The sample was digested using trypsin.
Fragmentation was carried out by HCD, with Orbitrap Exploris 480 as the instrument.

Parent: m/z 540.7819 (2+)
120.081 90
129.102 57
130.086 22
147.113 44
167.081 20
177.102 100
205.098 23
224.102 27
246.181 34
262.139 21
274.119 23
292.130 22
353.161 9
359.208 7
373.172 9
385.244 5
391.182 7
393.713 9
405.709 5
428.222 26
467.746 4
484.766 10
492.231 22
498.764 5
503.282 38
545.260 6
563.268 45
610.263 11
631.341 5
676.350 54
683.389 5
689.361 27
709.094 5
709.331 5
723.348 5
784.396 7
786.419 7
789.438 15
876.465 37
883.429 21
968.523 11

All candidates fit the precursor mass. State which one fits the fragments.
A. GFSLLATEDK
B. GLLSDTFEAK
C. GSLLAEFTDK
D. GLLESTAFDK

A, which is GFSLLATEDK.

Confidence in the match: high, 99%
Peak assignments:
ion	m/z
a2+	177.102
immonium F	120.081
y1-H2O+	129.102
y6+	676.350
y5+	563.268
y1+	147.113
y8+	876.465
b3-H2O+	274.119
b2+	205.098
y1-NH3+	130.086
b3+	292.130
y4+	492.231
y2+	262.139
y7+	789.438
y3-H2O+	373.172
y3+	391.182
y5-H2O+	545.260
int SLLA	385.244